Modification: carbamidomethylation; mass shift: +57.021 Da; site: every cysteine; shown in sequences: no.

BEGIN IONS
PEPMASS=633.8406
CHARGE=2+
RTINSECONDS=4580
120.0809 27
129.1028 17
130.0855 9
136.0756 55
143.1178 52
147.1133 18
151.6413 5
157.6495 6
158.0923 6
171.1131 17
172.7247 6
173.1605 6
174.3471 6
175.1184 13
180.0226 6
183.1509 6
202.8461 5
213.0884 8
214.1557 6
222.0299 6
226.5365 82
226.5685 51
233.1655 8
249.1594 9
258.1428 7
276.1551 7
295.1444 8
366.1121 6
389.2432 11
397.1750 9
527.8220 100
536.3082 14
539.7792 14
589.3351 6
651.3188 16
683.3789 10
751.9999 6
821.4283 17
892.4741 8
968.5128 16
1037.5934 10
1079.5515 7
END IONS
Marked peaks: 143.1178: a2, 120.0809: Imm-F, 147.1133: y1, 171.1131: b2, 129.1028: y1-18, 968.5128: y8, 536.3082: y4, 539.7792: y9-18(2+), 389.2432: y3, 683.3789: y5, 130.0855: y1-17, 276.1551: y2, 1079.5515: y9-17, 258.1428: y2-18
What it could be: {"AVQGDLFFLEK": "confident, 99%"}
PTMs: none | Elemental formula: C60H91N13O17 | Calculated mass: 1265.6656 Da | Intensity explained: 32% | Backbone bonds with an ion: 7 of 10 | Precursor neutral mass: 1265.667 Da | Order not fixed by the main ion series: A1-V2, G4-L6

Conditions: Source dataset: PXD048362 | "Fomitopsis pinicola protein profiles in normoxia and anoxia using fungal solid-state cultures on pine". Sample from Fomitopsis pinicola. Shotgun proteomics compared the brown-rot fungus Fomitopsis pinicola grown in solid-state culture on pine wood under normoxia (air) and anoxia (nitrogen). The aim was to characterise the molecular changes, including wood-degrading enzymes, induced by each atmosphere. The protease here was trypsin. Measured on Orbitrap Exploris 480.